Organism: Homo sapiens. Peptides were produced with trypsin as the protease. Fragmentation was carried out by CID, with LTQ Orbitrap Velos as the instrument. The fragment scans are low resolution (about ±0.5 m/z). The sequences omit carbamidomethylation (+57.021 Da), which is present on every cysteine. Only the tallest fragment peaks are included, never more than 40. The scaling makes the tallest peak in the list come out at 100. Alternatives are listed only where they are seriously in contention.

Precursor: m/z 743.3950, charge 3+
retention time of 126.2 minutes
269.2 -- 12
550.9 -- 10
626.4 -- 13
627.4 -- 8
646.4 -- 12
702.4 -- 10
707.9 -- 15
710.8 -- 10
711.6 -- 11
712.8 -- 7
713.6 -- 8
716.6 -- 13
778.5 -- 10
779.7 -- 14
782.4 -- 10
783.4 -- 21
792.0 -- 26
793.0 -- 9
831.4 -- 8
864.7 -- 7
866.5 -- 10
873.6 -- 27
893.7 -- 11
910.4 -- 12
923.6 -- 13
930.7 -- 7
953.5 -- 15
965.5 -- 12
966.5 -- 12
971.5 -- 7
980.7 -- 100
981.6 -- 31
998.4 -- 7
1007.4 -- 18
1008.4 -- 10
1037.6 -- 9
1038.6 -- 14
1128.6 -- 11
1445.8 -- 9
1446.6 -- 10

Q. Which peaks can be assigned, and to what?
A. 269.2 -> y2 +NK(+8.01); 646.4 -> y5 +YVD; 783.4 -> y6 +H; 953.5 -> y8 +GL; 550.9 -> y9²⁺ +F; 1007.4 -> y16²⁺; 965.5 -> b8; 1128.6 -> b9 +Y; 1445.8 -> b12 +FGL; 792.0 -> b13²⁺ +H; 873.6 -> b14²⁺ +Y; 980.7 -> b16²⁺ +VD; 1037.6 -> b17²⁺ +N; 716.6 -> y11-H2O²⁺; 998.4 -> y16-H2O²⁺; 864.7 -> b14-H2O²⁺; 971.5 -> b16-H2O²⁺; 1446.6 -> b12 13C

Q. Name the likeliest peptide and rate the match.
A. TIGLR(+10.01)EVWYFGLHYVDNK(+8.01)
ID confidence: secure, 99%
Alternative assignments: none